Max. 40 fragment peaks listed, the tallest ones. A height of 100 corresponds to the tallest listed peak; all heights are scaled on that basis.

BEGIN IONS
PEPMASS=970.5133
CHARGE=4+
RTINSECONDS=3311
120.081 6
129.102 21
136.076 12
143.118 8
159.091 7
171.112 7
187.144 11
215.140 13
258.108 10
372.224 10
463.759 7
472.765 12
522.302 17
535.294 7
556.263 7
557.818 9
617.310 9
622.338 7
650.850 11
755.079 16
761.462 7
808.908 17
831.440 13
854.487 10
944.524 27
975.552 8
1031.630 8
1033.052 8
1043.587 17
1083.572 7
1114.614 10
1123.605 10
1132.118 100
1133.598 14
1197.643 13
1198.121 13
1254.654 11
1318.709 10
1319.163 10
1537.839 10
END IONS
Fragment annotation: {"372.22": "y4", "535.29": "y5", "761.46": "y7", "1031.63": "y10", "1537.84": "y14", "854.49": "y16^2+", "975.55": "y18^2+", "1033.05": "y19^2+", "1083.57": "y20^2+", "1132.12": "y21^2+", "755.08": "y21^3+", "1197.64": "y22^2+", "1254.65": "y23^2+", "1318.71": "y25^2+", "215.14": "b2", "831.44": "b8", "944.52": "b9", "472.77": "b9^2+", "1043.59": "b10", "522.30": "b10^2+", "1114.61": "b11", "557.82": "b11^2+", "622.34": "b12^2+", "650.85": "b13^2+", "808.91": "b16^2+", "129.10": "y1-18", "1123.61": "y21-17^2+", "463.76": "b9-18^2+", "187.14": "a2", "143.12": "int(VA-28)", "171.11": "int(VA)", "258.11": "int(AEG)", "556.26": "int(PTDLE)", "136.08": "imm Y"}
Suggested sequence: TLIKNGCTLVAEGANMPTDLEGIETYLAAKILYGPAK
Estimated confidence: 0.99
Lower-ranked matches: none
Modifications: none
Formula: C173H284N42O54S2
Precursor mass error: +0.8 ppm
Cleavages seen: 19 of 36
Protein: Glutamate dehydrogenase (Amuc_2051, B2UP90)
Observed mass: 3878.024 Da
Stretches of unproven order: T1-L2, I3-T8, L20-E21, G22-I23, E24-L27, A28-K30, G34-K37

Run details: The specimen is from Akkermansia muciniphila ATCC BAA-835. Sample conditions: strain: MucT (ATCC BAA-835); material: cells; medium: basal medium; treatment: vehicle control; time: 21 h. Digest: trypsin. Data were collected with HCD fragmentation on Orbitrap Exploris 480.